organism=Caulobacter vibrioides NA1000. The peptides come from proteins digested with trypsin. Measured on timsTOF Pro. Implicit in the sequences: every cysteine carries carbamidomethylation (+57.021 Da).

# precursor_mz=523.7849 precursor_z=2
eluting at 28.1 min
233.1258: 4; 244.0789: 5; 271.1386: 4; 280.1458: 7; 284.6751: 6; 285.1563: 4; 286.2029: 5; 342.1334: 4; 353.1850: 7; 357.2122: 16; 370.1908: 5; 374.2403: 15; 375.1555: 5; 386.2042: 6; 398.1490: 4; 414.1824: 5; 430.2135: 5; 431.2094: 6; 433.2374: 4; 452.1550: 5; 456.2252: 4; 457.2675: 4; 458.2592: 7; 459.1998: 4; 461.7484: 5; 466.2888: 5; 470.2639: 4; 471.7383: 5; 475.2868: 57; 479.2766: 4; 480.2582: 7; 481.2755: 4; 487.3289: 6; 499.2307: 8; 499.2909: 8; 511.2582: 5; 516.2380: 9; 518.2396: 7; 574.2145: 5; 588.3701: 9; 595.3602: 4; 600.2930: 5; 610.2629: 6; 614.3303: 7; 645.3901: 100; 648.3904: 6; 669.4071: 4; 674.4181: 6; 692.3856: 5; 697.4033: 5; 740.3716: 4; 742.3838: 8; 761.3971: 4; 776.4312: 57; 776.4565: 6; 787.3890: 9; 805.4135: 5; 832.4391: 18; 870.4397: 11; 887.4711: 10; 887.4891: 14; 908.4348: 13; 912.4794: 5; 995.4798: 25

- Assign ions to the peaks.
  b3 (271.1386); y3-17 (357.2122); y3 (374.2403); internal GLTN (386.2042); internal QMGL (430.2135); a5 (431.2094); y4-17 (458.2592); b5 (459.1998); y4 (475.2868); y5 (588.3701); y6 (645.3901); y7 (776.4312); y8-17 (887.4711)

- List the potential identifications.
  AAQMGLTNLK
Estimated probability: 99%
Other candidates: -

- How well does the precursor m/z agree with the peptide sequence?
  m/z calculated: 523.7868. Resulting error: -3.6 ppm.

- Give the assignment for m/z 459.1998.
  The ion at m/z 459.1998 is b5, corresponding to the first 5 residues (AAQMG), charge 1+.

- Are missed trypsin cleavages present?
  No, none.